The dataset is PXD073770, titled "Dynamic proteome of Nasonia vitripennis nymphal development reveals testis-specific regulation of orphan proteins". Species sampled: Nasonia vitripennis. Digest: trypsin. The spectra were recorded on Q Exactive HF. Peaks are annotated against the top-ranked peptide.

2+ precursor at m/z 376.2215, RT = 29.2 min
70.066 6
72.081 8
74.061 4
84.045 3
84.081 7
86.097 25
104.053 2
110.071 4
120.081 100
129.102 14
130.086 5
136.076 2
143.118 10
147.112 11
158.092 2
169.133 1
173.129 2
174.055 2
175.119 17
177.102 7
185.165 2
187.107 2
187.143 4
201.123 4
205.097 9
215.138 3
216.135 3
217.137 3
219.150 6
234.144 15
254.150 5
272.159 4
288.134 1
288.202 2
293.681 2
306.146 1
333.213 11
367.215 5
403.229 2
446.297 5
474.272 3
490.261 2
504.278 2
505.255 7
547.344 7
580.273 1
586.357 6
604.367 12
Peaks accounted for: 72.08: imm V | 74.06: imm T | 84.08: imm K-17 | 86.10: imm L/I | 120.08: imm F | 129.10: y(1)-18 | 130.09: y(1)-17 | 147.11: y(1) | 177.10: a(2) | 187.11: int VS | 205.10: b(2) | 215.14: y(4)-17(2+) | 216.14: y(2)-18 | 234.14: y(2) | 254.15: int GTI-18 | 272.16: int GTI | 288.13: b(3)-18 | 293.68: y(6)-18(2+) | 306.15: b(3) | 333.21: y(3) | 367.22: prec-18(2+) | 446.30: y(4) | 547.34: y(5) | 586.36: y(6)-18 | 604.37: y(6)
Likeliest peptide: FGTIVSK
How sure: secure, 99%
PTMs: none
Elemental formula: C35H58N8O10
Calculated monoisotopic mass: 750.4276 Da
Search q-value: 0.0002
Taxon: Nasonia vitripennis
Measured neutral mass: 750.428 Da
Residues whose order the peaks leave open: none